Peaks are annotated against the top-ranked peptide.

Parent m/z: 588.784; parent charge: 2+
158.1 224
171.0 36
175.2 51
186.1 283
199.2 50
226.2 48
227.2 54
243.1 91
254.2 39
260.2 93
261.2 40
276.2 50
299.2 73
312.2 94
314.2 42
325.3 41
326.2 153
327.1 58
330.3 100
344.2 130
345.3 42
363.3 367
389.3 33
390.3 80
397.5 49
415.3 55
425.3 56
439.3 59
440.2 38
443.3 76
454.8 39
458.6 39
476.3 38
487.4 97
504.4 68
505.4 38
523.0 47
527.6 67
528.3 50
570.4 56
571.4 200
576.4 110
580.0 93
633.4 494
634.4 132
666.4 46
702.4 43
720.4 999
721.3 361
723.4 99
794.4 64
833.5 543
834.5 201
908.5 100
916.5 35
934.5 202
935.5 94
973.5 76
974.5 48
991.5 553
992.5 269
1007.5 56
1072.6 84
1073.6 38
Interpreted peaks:
m/z 175.2: y1 +R
m/z 390.3: y3 +SQ
m/z 576.4: y5 +GE
m/z 633.4: y6 +G
m/z 720.4: y7 +S
m/z 833.5: y8 +L
m/z 934.5: y9 +T
m/z 991.5: y10 +G
m/z 186.1: b2 +NA
m/z 243.1: b3 +G
m/z 344.2: b4 +T
m/z 702.4: y7-H2O
m/z 916.5: y9-H2O
m/z 973.5: y10-H2O
m/z 487.4: y10-H2O^2+
m/z 226.2: b3-NH3
m/z 326.2: b4-H2O
m/z 439.3: b5-H2O
m/z 158.1: a2 or y1-NH3
m/z 580.0: parent-H2O^2+
m/z 634.4: y6 M+1
m/z 721.3: y7 M+1
m/z 834.5: y8 M+1
m/z 935.5: y9 M+1
m/z 992.5: y10 M+1
ID: NAGTLSGGESQR
Confidence in the match: 0.99
Modified residues: none; Formula: C45H77N17O20; Theoretical neutral mass: 1175.5531 Da; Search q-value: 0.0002; Neutral mass: 1175.553 Da

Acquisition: Conditions of this sample: organism: enrichment culture (Acetobacterium wieringae and Comamonas sp.); material: cells; medium: H2/bicarbonate minimal medium; treatment: no isoprene; time: 10 days. Digested with trypsin. Measured on Orbitrap Fusion Lumos (HCD). Expect fragment mass errors of up to 0.5 m/z.